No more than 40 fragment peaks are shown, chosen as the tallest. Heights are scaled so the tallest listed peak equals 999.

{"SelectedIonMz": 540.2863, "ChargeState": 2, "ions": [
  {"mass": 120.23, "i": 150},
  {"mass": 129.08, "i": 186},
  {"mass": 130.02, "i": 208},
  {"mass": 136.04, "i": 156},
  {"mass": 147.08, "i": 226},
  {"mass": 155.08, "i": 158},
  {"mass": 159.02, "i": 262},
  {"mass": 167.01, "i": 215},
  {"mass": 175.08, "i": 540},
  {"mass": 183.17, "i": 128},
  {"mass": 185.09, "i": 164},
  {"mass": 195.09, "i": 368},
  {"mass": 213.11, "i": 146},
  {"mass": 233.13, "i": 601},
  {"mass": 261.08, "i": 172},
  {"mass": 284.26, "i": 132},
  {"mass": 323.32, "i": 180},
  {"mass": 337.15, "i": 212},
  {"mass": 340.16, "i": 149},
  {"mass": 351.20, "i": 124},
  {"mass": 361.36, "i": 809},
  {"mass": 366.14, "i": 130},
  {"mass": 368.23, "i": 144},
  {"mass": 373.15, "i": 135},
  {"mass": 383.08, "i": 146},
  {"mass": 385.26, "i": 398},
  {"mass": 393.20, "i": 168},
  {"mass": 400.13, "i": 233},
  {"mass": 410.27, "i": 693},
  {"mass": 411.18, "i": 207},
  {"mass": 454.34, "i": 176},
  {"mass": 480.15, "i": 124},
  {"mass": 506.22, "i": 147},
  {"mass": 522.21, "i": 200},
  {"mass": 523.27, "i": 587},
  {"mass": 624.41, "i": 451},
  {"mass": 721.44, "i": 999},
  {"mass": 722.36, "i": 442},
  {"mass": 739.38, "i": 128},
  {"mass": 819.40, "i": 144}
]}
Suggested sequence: IFPGLS[Phospho]PLR
Confidence: 0.99
Also possible: nothing close
Modified residues: phosphorylation on S6; Calculated monoisotopic mass: 1078.5576 Da; Mass error: +0.4 ppm; Explained intensity: 55%; Bond coverage: 4 of 8; Source protein: F-actin-uncapping protein LRRC16A (Carmil1, Q6EDY6); Location: 117-125; Taxon: Mus musculus
Peak annotations: 721.44 (y7-H3PO4); 361.36 (y7-H3PO4^2+); 410.27 (y7^2+); 233.13 (a2); 175.08 (y1); 624.41 (y6-H3PO4); 722.36 (y6); 385.26 (y3); 454.34 (y4-H3PO4); 261.08 (b2); 120.23 (F immonium); 340.16 (b3-H2O); 819.40 (y7); 368.23 (y3-NH3); 284.26 (y5-H3PO4^2+)

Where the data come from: Species of origin: Mus musculus. The peptides were measured on Orbitrap Fusion Lumos. Expect fragment mass errors of up to 0.5 m/z.